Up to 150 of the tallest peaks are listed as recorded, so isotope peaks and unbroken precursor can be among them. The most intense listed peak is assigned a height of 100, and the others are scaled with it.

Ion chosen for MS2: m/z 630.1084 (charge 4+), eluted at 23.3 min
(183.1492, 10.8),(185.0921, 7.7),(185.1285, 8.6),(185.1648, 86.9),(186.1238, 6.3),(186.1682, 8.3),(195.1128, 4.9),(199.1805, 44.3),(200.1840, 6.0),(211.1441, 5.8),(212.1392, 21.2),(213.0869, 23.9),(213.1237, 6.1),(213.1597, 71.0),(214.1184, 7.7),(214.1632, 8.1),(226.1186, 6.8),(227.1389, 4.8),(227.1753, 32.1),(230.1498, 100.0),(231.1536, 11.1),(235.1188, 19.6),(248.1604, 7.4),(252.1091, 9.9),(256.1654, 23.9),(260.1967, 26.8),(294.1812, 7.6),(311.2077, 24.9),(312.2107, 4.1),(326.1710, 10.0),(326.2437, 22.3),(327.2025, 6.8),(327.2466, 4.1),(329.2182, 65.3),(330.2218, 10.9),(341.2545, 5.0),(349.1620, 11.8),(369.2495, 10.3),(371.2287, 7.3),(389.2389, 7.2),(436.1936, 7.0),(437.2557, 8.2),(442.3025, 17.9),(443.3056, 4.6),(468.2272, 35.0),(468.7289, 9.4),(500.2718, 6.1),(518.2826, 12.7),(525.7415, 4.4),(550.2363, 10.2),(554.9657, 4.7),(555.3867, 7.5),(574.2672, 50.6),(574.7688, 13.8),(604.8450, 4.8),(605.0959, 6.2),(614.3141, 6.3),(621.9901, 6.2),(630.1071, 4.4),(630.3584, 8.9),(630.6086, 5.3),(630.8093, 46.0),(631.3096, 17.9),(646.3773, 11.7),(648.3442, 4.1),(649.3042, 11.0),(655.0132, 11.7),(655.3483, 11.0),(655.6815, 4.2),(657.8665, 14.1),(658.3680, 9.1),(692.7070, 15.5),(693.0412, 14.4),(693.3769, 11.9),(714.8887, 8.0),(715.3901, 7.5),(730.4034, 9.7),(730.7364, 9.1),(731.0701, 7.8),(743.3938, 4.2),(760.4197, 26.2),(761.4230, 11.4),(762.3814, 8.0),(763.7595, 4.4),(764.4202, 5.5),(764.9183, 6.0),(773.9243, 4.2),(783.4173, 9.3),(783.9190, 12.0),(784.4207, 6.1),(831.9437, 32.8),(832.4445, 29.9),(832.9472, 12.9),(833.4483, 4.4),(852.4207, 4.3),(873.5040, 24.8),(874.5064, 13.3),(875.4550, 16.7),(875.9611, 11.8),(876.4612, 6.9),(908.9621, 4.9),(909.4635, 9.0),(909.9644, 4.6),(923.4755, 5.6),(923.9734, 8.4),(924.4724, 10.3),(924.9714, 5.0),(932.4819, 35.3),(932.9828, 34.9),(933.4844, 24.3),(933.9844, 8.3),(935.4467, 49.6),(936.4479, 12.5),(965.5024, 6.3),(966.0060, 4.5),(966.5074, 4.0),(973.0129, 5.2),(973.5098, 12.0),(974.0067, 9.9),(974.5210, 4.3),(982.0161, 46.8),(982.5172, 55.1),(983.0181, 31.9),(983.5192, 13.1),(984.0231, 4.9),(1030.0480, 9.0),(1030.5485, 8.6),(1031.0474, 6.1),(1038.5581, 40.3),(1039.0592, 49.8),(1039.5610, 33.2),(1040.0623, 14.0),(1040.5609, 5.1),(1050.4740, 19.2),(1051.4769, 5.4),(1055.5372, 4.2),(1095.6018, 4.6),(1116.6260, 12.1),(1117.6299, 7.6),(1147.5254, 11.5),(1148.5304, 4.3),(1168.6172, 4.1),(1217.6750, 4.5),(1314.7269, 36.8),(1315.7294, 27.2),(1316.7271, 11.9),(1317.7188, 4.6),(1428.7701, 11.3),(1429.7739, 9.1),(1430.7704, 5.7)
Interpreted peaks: [(185.0921, "internal SP"), (185.1648, "internal VI-CO"), (186.1238, "internal VN-CO"), (186.1682, "internal VI-CO isotope"), (199.1805, "internal II-CO"), (200.1840, "internal II-CO isotope"), (212.1392, "b2-H2O+"), (213.1237, "b2-NH3+"), (213.1597, "internal VI"), (214.1184, "internal VN"), (214.1632, "internal VI isotope"), (227.1753, "internal II"), (230.1498, "b2+"), (231.1536, "b2+ isotope"), (235.1188, "internal PH"), (252.1091, "internal HN"), (260.1967, "y2+"), (311.2077, "b3-H2O+"), (312.2107, "b3-H2O+ isotope"), (326.2437, "internal VII"), (327.2025, "internal IVN"), (327.2466, "internal VII isotope"), (329.2182, "b3+"), (330.2218, "b3+ isotope"), (341.2545, "internal KVI"), (349.1620, "internal PHN"), (371.2287, "y3-H2O+"), (389.2389, "y3+"), (436.1936, "internal NSPH"), (437.2557, "y7++"), (442.3025, "b4+"), (443.3056, "b4+ isotope"), (500.2718, "y4-H2O+"), (518.2826, "y4+"), (554.9657, "y15+++"), (555.3867, "b5+"), (604.8450, "y22++++"), (605.0959, "y22++++ isotope"), (621.9901, "y17+++"), (630.1071, "precursor++++"), (630.3584, "precursor++++ isotope"), (630.6086, "precursor++++ 2nd isotope"), (646.3773, "y5+"), (655.0132, "y18+++"), (655.3483, "y18+++ isotope"), (655.6815, "y18+++ 2nd isotope"), (657.8665, "y12++"), (658.3680, "y12++ isotope"), (692.7070, "y19+++"), (693.0412, "y19+++ isotope"), (693.3769, "y19+++ 2nd isotope"), (714.8887, "y13++"), (715.3901, "y13++ isotope"), (730.4034, "y20+++"), (730.7364, "y20+++ isotope"), (731.0701, "y20+++ 2nd isotope"), (743.3938, "y6-NH3+"), (760.4197, "y6+"), (761.4230, "y6+ isotope"), (764.4202, "b15-H2O++"), (764.9183, "b15-H2O++ isotope"), (783.4173, "y14++"), (783.9190, "y14++ isotope"), (784.4207, "y14++ 2nd isotope"), (831.9437, "y15++"), (832.4445, "y15++ isotope"), (832.9472, "y15++ 2nd isotope"), (833.4483, "y15++ 3rd isotope"), (873.5040, "y7+"), (874.5064, "y7+ isotope"), (875.4550, "y16++"), (875.9611, "y16++ isotope"), (876.4612, "y16++ 2nd isotope"), (923.4755, "y17-H2O++"), (923.9734, "y17-NH3++"), (924.4724, "y17-NH3++ isotope"), (924.9714, "y17-NH3++ 2nd isotope"), (932.4819, "y17++"), (932.9828, "y17++ isotope"), (933.4844, "y17++ 2nd isotope"), (933.9844, "y17++ 3rd isotope"), (973.0129, "y18-H2O++"), (973.5098, "y18-NH3++"), (974.0067, "y18-NH3++ isotope"), (982.0161, "y18++"), (982.5172, "y18++ isotope"), (983.0181, "y18++ 2nd isotope"), (983.5192, "y18++ 3rd isotope"), (1030.0480, "y19-NH3++"), (1030.5485, "y19-NH3++ isotope"), (1031.0474, "y19-NH3++ 2nd isotope"), (1038.5581, "y19++"), (1039.0592, "y19++ isotope"), (1039.5610, "y19++ 2nd isotope"), (1040.0623, "y19++ 3rd isotope"), (1116.6260, "y10+"), (1117.6299, "y10+ isotope"), (1217.6750, "y11+"), (1314.7269, "y12+"), (1315.7294, "y12+ isotope"), (1316.7271, "y12+ 2nd isotope"), (1428.7701, "y13+"), (1429.7739, "y13+ isotope"), (1430.7704, "y13+ 2nd isotope")]
Call: TKVIIVNSPHNPTGSVLNKEELK (0.99)
Molecular formula: C111H189N31O35
Matched intensity: 77%
From protein: Aminotransferase (COPRO5265_1194, B5Y9Q5)
Neutral mass: 2516.404 Da
Residues the ladder does not order: G14-V16, L22-K23

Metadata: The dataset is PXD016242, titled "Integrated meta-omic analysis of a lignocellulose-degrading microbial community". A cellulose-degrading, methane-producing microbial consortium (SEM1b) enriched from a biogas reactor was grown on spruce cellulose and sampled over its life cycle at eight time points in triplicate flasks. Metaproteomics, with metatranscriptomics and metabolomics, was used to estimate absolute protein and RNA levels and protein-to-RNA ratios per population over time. Conditions of this sample: organism: SEM1b microbial consortium (Ruminiclostridium thermocellum, Coprothermobacter proteolyticus, Methanothermobacter thermautotrophicus and others); material: cells from culture; medium: spruce cellulose medium; time: 23 h. Cleavage enzyme: trypsin. Peptides were fragmented with HCD and the spectra were recorded on Q Exactive.